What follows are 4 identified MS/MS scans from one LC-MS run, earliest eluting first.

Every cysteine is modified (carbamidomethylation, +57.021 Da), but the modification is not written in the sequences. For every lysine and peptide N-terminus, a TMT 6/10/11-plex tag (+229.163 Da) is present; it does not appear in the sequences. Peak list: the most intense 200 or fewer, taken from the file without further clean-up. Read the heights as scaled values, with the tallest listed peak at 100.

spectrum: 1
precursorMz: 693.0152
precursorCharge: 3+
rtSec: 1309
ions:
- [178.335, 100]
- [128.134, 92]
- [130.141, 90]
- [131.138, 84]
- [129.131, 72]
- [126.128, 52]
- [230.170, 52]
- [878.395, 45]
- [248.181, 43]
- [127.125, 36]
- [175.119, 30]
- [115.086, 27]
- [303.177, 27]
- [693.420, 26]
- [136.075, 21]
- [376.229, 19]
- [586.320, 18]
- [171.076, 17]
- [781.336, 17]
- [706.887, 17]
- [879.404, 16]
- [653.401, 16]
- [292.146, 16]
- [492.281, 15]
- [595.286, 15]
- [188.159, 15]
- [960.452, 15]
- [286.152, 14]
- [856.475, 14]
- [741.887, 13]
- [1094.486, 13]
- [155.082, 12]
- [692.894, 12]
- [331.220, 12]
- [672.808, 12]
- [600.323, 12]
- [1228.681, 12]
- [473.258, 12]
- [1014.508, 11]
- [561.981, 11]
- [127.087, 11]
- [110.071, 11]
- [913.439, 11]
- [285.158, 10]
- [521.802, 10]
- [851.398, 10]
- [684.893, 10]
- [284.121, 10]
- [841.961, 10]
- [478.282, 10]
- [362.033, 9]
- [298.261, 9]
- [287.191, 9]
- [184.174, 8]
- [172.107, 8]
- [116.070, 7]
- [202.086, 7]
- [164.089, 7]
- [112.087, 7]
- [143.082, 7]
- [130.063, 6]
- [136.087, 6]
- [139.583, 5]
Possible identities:
  VRQGQGQSEPGEYEQR, good, 90%
Interpreted peaks:
* 112.087 = imm(R-NH3)
* 126.128 = reporter
* 127.125 = reporter
* 128.134 = reporter
* 129.131 = reporter
* 130.141 = reporter
* 131.138 = reporter
* 136.075 = imm(Y)
* 175.119 = y1
* 230.170 = intact tag
* 284.121 = internal-EPG
* 286.152 = y2-NH3
* 303.177 = y2
* 492.281 = b7(2+)
* 595.286 = y4
* 600.323 = b9(2+)
* 653.401 = b4-NH3
* 741.887 = b12(2+)
* 781.336 = y6
* 878.395 = y7
* 879.404 = y7 M+1
* 1094.486 = y9

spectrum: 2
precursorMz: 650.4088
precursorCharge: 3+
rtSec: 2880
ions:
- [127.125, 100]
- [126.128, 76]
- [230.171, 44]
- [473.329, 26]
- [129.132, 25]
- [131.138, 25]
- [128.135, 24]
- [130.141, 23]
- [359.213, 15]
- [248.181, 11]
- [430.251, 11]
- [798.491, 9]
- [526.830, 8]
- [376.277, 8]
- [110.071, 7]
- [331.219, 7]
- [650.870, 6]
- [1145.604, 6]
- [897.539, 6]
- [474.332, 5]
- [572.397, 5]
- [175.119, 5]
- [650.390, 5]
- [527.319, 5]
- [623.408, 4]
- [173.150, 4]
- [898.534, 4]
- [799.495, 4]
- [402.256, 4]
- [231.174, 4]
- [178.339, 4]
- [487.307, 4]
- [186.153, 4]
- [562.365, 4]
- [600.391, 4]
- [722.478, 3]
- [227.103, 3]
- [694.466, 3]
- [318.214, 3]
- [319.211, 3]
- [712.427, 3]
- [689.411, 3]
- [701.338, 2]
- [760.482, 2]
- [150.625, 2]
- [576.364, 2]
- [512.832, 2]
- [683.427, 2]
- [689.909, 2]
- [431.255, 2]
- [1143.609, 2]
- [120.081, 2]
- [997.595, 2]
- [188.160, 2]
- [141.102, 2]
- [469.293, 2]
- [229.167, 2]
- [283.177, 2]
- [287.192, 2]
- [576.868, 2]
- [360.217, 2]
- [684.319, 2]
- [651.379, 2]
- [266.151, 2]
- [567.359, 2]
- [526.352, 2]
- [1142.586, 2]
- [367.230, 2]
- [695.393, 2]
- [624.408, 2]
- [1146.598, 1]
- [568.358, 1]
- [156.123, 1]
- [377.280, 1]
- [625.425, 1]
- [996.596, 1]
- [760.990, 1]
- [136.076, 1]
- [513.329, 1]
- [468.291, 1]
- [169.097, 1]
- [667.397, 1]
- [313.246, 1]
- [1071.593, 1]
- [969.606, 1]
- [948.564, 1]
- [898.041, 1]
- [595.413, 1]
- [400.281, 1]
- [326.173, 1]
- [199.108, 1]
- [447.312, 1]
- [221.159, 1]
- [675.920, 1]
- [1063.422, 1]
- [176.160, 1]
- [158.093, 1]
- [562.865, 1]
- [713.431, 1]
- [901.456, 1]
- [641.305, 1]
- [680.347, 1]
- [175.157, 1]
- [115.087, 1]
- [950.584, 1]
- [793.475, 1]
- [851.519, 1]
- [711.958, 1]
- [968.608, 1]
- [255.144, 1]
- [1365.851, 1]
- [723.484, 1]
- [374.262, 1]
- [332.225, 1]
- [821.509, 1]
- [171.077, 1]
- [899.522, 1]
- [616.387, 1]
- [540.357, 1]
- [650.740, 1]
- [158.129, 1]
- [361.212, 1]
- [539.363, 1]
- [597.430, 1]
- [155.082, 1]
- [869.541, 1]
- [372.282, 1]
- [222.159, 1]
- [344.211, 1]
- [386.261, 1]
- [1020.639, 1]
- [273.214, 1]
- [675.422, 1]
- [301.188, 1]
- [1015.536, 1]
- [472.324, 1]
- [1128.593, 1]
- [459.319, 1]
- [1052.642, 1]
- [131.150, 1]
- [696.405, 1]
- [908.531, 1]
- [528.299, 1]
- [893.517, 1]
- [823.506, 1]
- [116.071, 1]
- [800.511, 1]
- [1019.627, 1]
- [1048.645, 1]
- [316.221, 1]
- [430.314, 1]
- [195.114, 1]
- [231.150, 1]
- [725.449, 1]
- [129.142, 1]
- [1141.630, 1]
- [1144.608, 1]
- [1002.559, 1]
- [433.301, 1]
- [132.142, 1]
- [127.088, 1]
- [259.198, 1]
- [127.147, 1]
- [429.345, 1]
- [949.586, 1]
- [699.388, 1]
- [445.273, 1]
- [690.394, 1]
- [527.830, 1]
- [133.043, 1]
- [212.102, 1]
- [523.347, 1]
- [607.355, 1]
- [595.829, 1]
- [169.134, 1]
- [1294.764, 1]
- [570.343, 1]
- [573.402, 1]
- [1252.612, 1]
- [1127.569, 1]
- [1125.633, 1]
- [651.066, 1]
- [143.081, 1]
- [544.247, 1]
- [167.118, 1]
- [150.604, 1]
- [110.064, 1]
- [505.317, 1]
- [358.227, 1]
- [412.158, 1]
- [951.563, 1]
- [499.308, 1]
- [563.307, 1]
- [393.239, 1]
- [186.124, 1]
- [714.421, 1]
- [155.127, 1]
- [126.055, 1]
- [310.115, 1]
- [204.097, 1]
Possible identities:
  EAPPAKVPEVPK, firm, 99%
Interpreted peaks:
* 126.128 = reporter
* 127.125 = reporter
* 128.135 = reporter
* 129.132 = reporter
* 129.142 = reporter
* 130.141 = reporter
* 131.138 = reporter
* 131.150 = reporter
* 132.142 = reporter M+1
* 230.171 = intact tag
* 231.174 = intact tag M+1
* 266.151 = internal-APP
* 326.173 = internal-VPE
* 331.219 = a1
* 332.225 = a1 M+1
* 359.213 = b1
* 360.217 = b1 M+1
* 376.277 = y1
* 377.280 = y1 M+1
* 402.256 = a2
* 430.251 = b2
* 431.255 = b2 M+1
* 473.329 = y2
* 474.332 = y2 M+1
* 499.308 = a3
* 526.352 = internal-PAK
* 526.830 = b6(2+)
* 567.359 = b7-H2O(2+)
* 572.397 = y3
* 573.402 = y3 M+1
* 576.364 = b7(2+)
* 576.868 = b7(2+) M+1
* 623.408 = internal-PPAK
* 624.408 = internal-PPAK M+1
* 625.425 = internal-PAKV
* 667.397 = a5
* 683.427 = y4-H2O
* 689.411 = b9(2+)
* 689.909 = b9(2+) M+1
* 695.393 = b5
* 711.958 = y9(2+)
* 722.478 = internal-PPAKV
* 723.484 = internal-PPAKV M+1
* 760.482 = y10(2+)
* 760.990 = y10(2+) M+1
* 798.491 = y5
* 799.495 = y5 M+1
* 851.519 = internal-PAKVPE
* 1052.642 = b6

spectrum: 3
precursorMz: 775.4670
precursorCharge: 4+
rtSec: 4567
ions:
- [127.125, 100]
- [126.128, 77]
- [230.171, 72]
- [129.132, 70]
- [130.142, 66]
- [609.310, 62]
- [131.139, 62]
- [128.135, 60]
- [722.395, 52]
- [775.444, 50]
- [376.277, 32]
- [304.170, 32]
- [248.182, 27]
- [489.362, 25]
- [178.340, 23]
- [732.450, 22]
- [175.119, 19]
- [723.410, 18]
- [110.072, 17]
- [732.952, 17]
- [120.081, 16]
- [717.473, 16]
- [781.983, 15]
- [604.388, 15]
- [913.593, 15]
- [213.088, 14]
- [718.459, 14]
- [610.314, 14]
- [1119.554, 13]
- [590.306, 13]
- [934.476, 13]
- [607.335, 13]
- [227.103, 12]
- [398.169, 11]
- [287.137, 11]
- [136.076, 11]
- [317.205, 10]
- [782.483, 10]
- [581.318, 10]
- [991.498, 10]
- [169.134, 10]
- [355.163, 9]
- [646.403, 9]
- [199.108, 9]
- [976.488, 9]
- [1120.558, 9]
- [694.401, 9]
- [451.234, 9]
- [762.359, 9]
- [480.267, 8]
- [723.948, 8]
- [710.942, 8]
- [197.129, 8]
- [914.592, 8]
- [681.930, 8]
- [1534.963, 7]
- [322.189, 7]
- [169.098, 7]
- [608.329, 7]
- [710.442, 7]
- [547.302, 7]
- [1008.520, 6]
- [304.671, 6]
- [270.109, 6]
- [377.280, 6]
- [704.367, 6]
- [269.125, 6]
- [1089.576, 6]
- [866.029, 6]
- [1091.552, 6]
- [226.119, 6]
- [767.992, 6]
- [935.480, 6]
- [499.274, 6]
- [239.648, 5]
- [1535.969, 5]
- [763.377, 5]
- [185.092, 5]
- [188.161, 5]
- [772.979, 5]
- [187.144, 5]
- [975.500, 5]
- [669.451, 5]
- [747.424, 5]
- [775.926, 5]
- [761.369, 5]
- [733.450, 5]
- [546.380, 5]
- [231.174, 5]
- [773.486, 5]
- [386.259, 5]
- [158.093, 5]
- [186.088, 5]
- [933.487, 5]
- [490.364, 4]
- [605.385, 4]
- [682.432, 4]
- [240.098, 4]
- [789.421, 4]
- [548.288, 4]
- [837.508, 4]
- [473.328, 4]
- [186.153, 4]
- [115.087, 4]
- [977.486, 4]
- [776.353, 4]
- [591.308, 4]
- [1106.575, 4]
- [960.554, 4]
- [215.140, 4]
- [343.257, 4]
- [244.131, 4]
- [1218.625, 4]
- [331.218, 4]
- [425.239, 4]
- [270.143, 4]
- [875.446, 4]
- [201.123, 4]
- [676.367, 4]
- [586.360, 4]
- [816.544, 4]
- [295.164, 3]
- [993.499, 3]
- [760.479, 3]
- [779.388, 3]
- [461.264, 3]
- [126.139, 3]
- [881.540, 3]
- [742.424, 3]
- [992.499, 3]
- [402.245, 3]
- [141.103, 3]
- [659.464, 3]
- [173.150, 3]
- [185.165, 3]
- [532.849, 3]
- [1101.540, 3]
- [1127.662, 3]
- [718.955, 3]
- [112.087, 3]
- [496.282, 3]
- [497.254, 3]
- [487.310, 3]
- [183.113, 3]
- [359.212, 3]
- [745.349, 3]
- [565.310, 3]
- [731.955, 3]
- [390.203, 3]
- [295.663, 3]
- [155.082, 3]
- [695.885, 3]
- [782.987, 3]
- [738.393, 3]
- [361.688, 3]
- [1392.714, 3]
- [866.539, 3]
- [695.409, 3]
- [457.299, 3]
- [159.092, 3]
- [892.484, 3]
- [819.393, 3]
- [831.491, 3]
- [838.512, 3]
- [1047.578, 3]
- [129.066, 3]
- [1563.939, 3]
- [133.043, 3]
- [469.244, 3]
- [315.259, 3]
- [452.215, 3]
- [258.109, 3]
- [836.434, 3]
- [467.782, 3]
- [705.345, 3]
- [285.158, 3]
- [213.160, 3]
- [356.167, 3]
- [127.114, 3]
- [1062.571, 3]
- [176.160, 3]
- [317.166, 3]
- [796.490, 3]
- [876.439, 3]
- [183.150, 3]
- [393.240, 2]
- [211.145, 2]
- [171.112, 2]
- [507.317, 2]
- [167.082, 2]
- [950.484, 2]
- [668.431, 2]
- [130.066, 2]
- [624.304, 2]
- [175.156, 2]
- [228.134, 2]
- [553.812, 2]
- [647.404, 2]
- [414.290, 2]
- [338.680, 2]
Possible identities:
  GVAGALRPLVQATVPATPEQPVLDLK, good, 90%
Interpreted peaks:
* 112.087 = imm(R-NH3)
* 126.128 = reporter
* 127.125 = reporter
* 128.135 = reporter
* 129.132 = reporter
* 130.142 = reporter
* 131.139 = reporter
* 230.171 = intact tag
* 231.174 = intact tag M+1
* 376.277 = y1
* 377.280 = y1 M+1
* 386.259 = b2
* 457.299 = b3
* 467.782 = b8-NH3(2+)
* 489.362 = y2
* 490.364 = y2 M+1
* 532.849 = b9(2+)
* 604.388 = y3
* 646.403 = b11(2+)
* 681.930 = b12(2+)
* 682.432 = b12(2+) M+1
* 717.473 = y4
* 732.450 = b13(2+)
* 732.952 = b13(2+) M+1
* 733.450 = b13(2+) M+2
* 772.979 = b14-H2O(2+)
* 773.486 = b14-H2O(2+) M+1
* 781.983 = b14(2+)
* 782.483 = b14(2+) M+1
* 782.987 = b14(2+) M+2
* 816.544 = y5
* 837.508 = b7-NH3
* 838.512 = b7-NH3 M+1
* 866.029 = b16(2+)
* 913.593 = y6
* 914.592 = y6 M+1

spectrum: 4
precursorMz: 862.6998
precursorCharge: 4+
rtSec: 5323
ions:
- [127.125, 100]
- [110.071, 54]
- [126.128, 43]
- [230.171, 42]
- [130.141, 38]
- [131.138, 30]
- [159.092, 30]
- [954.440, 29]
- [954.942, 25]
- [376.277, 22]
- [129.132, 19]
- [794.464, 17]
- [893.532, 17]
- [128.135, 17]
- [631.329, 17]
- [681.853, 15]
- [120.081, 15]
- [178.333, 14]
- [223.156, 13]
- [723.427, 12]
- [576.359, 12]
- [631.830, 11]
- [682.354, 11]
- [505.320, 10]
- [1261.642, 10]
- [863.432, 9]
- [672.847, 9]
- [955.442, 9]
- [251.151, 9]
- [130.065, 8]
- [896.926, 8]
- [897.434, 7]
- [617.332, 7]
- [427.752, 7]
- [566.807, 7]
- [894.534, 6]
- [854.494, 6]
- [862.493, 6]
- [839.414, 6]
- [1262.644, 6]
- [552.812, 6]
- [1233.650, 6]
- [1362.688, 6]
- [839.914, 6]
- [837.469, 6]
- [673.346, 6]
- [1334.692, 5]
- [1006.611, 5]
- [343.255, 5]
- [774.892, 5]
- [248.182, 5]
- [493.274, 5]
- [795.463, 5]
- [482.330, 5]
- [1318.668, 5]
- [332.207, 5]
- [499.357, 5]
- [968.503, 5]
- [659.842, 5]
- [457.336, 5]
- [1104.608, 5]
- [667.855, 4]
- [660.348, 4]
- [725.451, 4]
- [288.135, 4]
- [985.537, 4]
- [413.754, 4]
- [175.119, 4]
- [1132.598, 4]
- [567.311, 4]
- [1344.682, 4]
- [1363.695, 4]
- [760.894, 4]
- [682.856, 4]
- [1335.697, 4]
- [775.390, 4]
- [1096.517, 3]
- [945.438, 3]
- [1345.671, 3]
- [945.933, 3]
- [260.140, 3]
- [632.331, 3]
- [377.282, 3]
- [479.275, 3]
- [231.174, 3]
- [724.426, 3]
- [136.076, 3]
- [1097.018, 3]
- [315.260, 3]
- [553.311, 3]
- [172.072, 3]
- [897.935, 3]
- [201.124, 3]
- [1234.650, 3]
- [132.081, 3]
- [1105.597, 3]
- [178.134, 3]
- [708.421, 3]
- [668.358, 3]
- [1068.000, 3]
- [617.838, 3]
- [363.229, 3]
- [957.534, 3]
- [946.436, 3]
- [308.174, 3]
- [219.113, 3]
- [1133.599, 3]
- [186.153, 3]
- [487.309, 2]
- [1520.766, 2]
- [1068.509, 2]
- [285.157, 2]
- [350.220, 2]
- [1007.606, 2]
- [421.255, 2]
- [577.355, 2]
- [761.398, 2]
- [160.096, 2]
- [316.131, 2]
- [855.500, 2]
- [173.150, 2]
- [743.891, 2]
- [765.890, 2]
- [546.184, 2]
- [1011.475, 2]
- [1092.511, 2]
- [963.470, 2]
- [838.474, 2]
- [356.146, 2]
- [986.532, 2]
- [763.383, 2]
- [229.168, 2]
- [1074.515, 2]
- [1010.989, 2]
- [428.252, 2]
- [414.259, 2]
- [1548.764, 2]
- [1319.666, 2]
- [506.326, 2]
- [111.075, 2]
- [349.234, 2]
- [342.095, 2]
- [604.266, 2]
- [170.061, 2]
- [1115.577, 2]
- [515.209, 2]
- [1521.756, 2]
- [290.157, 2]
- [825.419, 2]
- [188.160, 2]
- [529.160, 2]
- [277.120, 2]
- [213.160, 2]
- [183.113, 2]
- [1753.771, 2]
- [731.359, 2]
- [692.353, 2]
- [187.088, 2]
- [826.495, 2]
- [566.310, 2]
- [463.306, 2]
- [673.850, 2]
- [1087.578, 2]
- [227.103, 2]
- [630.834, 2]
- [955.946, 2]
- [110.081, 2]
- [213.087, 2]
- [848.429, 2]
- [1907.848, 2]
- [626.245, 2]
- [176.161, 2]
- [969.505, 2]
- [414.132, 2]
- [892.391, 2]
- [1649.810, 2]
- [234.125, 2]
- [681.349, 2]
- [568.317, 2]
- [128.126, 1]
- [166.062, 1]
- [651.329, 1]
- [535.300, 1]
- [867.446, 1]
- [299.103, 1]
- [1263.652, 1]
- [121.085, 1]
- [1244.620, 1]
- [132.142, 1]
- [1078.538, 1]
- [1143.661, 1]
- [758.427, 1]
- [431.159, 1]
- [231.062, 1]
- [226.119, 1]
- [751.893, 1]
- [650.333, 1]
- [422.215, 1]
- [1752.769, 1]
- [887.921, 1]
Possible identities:
  LRPEEMFETWEDDLNGIHIVAFAEK, firm, 99%
Interpreted peaks:
* 110.071 = imm(H)
* 111.075 = imm(H) M+1
* 120.081 = imm(F)
* 121.085 = imm(F) M+1
* 126.128 = reporter
* 127.125 = reporter
* 128.126 = reporter
* 128.135 = reporter
* 129.132 = reporter
* 130.141 = reporter
* 131.138 = reporter
* 132.142 = reporter M+1
* 159.092 = imm(W)
* 160.096 = imm(W) M+1
* 172.072 = internal-NG
* 213.160 = internal-IV
* 219.113 = internal-AF
* 223.156 = internal-IH-CO
* 227.103 = internal-PE
* 230.171 = intact tag
* 231.062 = internal-DD
* 231.174 = intact tag M+1
* 251.151 = internal-IH
* 260.140 = internal-TW-CO
* 277.120 = internal-FE
* 285.157 = internal-LNG
* 288.135 = internal-TW
* 308.174 = internal-GIH
* 315.260 = a1
* 316.131 = internal-WE
* 343.255 = b1
* 350.220 = internal-HIV
* 356.146 = internal-PEE
* 363.229 = b4(2+)
* 376.277 = y1
* 377.282 = y1 M+1
* 421.255 = internal-GIHI
* 422.215 = internal-NGIH
* 427.752 = b5(2+)
* 428.252 = b5(2+) M+1
* 431.159 = internal-WED
* 463.306 = internal-IHIV
* 482.330 = b2-NH3
* 487.309 = y2-H2O
* 493.274 = b6(2+)
* 499.357 = b2
* 505.320 = y2
* 506.326 = y2 M+1
* 546.184 = internal-WEDD
* 566.807 = b7(2+)
* 567.311 = b7(2+) M+1
* 576.359 = y3
* 631.329 = b8(2+)
* 631.830 = b8(2+) M+1
* 632.331 = b8(2+) M+2
* 672.847 = b9-H2O(2+)
* 673.346 = b9-H2O(2+) M+1
* 673.850 = b9-H2O(2+) M+2
* 681.853 = b9(2+)
* 682.354 = b9(2+) M+1
* 682.856 = b9(2+) M+2
* 708.421 = b4-NH3
* 723.427 = y4
* 724.426 = y4 M+1
* 725.451 = b4
* 765.890 = b10-H2O(2+)
* 774.892 = b10(2+)
* 775.390 = b10(2+) M+1
* 794.464 = y5
* 795.463 = y5 M+1
* 837.469 = b5-NH3
* 838.474 = b5-NH3 M+1
* 839.414 = b11(2+)
* 839.914 = b11(2+) M+1
* 854.494 = b5
* 855.500 = b5 M+1
* 887.921 = b12-H2O(2+)
* 893.532 = y6
* 894.534 = y6 M+1
* 896.926 = b12(2+)
* 897.434 = b12(2+) M+1
* 897.935 = b12(2+) M+2
* 945.438 = b13-H2O(2+)
* 945.933 = b13-H2O(2+) M+1
* 946.436 = b13-H2O(2+) M+2
* 954.440 = b13(2+)
* 954.942 = b13(2+) M+1
* 955.442 = b13(2+) M+2
* 955.946 = b13(2+) M+3
* 968.503 = b6-NH3
* 969.505 = b6-NH3 M+1
* 985.537 = b6
* 986.532 = b6 M+1
* 1006.611 = y7
* 1007.606 = y7 M+1
* 1010.989 = b14(2+)
* 1068.000 = b15(2+)
* 1068.509 = b15(2+) M+1
* 1096.517 = b16(2+)
* 1097.018 = b16(2+) M+1
* 1104.608 = a7
* 1115.577 = b7-NH3
* 1132.598 = b7
* 1133.599 = b7 M+1
* 1233.650 = a8
* 1234.650 = a8 M+1
* 1244.620 = b8-NH3
* 1261.642 = b8
* 1262.644 = b8 M+1
* 1263.652 = b8 M+2
* 1318.668 = b20-H2O(2+)
* 1344.682 = b9-H2O
* 1362.688 = b9
* 1363.695 = b9 M+1
* 1548.764 = b10

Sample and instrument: Taxon: Homo sapiens. The study screens proteins in lower extremity arteries from patients with type 2 diabetes and from non-diabetic controls to find therapeutic targets for diabetic vascular complications. Three diabetic and three control artery samples, obtained at amputation, were labelled with a 6-plex TMT and measured together in repeated injections. Proteins were proteolysed with trypsin. Mass spectrometer: TripleTOF 5600. Fragmentation method: HCD.